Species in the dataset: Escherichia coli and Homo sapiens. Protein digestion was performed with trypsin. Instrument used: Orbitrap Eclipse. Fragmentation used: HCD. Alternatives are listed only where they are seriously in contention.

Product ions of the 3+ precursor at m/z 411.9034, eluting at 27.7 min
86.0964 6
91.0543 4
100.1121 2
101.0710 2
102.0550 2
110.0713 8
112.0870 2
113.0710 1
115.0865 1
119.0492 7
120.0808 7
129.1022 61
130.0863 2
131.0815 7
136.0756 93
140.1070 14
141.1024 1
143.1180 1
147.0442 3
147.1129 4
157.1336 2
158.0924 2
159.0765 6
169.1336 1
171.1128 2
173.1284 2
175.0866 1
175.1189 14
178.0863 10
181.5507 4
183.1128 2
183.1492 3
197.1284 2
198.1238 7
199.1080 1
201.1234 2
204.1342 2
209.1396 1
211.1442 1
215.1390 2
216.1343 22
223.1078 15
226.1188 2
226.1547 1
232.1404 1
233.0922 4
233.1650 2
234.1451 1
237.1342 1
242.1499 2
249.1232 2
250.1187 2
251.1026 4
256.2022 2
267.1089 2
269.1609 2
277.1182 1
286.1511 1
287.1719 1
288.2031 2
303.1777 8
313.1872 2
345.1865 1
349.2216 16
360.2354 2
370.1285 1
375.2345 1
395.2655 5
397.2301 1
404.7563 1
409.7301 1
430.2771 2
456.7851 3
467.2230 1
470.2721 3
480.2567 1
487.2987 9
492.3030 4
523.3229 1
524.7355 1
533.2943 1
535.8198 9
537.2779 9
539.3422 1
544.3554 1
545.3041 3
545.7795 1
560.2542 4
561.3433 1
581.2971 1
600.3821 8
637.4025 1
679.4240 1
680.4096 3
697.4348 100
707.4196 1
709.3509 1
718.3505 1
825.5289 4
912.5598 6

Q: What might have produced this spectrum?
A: {"YSASKPLK[Propionyl]GAR": "strong, 90%"}

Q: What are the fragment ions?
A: 86.0964 [immonium L/I], 112.0870 [immonium R-NH3], 131.0815 [internal-SA-CO], 136.0756 [immonium Y], 158.0924 [y1-NH3], 159.0765 [internal-SA], 175.1189 [y1], 183.1492 [internal-PL-CO], 198.1238 [internal-SK-H2O], 211.1442 [internal-PL], 216.1343 [internal-SK], 223.1078 [a2], 226.1547 [internal-KP], 233.0922 [b2-H2O], 242.1499 [internal-K[Propionyl]G], 251.1026 [b2], 269.1609 [internal-ASK-H2O], 286.1511 [y3-NH3], 287.1719 [internal-ASK], 303.1777 [y3], 313.1872 [internal-SKP], 349.2216 [y6^2], 395.2655 [internal-PLK[Propionyl]], 404.7563 [y7-NH3^2], 456.7851 [y8^2], 470.2721 [y4-NH3], 487.2987 [y4], 492.3030 [y9^2], 523.3229 [internal-PLK[Propionyl]GA], 535.8198 [y10^2], 600.3821 [y5], 680.4096 [y6-NH3], 697.4348 [y6], 825.5289 [y7], 912.5598 [y8]

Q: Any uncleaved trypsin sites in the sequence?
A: None.

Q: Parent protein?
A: Adenosylhomocysteinase (AHCY, P23526, Homo sapiens), residues 39 to 49.